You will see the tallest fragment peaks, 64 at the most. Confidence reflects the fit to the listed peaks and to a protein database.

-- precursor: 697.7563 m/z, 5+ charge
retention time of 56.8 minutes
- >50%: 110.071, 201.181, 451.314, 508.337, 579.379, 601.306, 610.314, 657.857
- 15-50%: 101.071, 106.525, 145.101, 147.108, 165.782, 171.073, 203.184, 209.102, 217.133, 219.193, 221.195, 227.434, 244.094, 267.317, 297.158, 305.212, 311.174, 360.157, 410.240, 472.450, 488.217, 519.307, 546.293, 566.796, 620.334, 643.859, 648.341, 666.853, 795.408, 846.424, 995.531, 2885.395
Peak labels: immonium Q at 101.071, immonium H at 110.071, HA internal at 209.102, whole tag at 305.212, y1 at 451.314, y2 at 508.337, b2 at 519.307, y7++ at 546.293, b7++ at 566.796, y3 at 579.379, b8-H2O++ at 601.306, b8++ at 610.314, b3 at 648.341, b9-H2O++ at 657.857, b9++ at 666.853, b4 at 795.408, b12++ at 846.424, b6 at 995.531
Shortlist:
- [iTRAQ8plex]-VDEFVTHSLPFDQINEAFDLM[Oxidation]HAGK[iTRAQ8plex] | secure, 99%
Explained intensity: 54%
Bond coverage: 12 of 24
Source protein: S-(hydroxymethyl)glutathione dehydrogenase (ADH5, A0A452G375)
Location: 346-370
Measured neutral mass: 3483.745 Da
Residues the ladder does not order: V1-D2, V5-T6, P10-D12, Q13-F18, D19-H22

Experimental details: The analysed material came from Capra hircus. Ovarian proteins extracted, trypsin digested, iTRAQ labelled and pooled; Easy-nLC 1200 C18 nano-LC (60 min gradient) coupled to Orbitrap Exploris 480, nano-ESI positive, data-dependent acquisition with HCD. Conditions of this sample: strain: Anhui white goat; material: ovary; itraq mix: prepubertal and pubertal ovaries. Protease used: trypsin.